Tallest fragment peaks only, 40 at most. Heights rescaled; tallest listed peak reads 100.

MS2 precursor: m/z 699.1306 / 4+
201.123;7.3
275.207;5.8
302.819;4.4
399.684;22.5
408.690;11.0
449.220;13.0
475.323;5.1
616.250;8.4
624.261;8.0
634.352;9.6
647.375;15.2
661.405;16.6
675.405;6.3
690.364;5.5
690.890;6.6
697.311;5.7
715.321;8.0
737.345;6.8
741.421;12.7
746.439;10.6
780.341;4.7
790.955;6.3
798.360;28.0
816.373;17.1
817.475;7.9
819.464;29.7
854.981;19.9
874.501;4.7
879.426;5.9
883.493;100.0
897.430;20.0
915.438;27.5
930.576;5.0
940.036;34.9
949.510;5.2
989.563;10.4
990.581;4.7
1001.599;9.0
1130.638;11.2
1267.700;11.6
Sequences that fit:
1. (ac)-SKDDQVTVIGAGVTLHEALAAAESLKK (fairly confident, 85%)
Modifications: acetylation on the N-terminus
Chemical formula: C121H205N33O42
Calculated mass: 2792.4920 Da
Explained intensity: 84%
Bond coverage: 18 of 26
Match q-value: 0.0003
Source protein: Transketolase (Tkt, P40142)
Residues the ladder does not order: S1-Q5, A18-L19, A22-E23, S24-L25
Annotated peaks:
201.123;7.3 (internal VT)
275.207;5.8 (y(2))
302.819;4.4 (n/a)
399.684;22.5 (b(7)-H2O²⁺)
408.690;11.0 (b(7)²⁺)
449.220;13.0 (b(8)-H2O²⁺)
475.323;5.1 (y(4))
616.250;8.4 (b(5))
624.261;8.0 (n/a)
634.352;9.6 (y(12)²⁺)
647.375;15.2 (n/a)
661.405;16.6 (n/a)
675.405;6.3 (y(6))
690.364;5.5 (n/a)
690.890;6.6 (y(13)²⁺)
697.311;5.7 (b(6)-H2O)
715.321;8.0 (b(6))
737.345;6.8 (n/a)
741.421;12.7 (y(14)²⁺)
746.439;10.6 (y(7))
780.341;4.7 (n/a)
790.955;6.3 (y(15)²⁺)
798.360;28.0 (b(7)-H2O)
816.373;17.1 (b(7))
817.475;7.9 (y(8))
819.464;29.7 (y(16)²⁺)
854.981;19.9 (y(17)²⁺)
874.501;4.7 (n/a)
879.426;5.9 (n/a)
883.493;100.0 (y(18)²⁺)
897.430;20.0 (b(8)-H2O)
915.438;27.5 (b(8))
930.576;5.0 (n/a)
940.036;34.9 (y(19)²⁺)
949.510;5.2 (n/a)
989.563;10.4 (y(20)²⁺)
990.581;4.7 (n/a)
1001.599;9.0 (y(10))
1130.638;11.2 (y(11))
1267.700;11.6 (y(12))

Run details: The origin of the sample is Mus musculus. Experimental condition: strain: C57BL/6; material: jejunum enterocytes. The proteins underwent trypsin digestion. The experiment used HCD for fragmentation.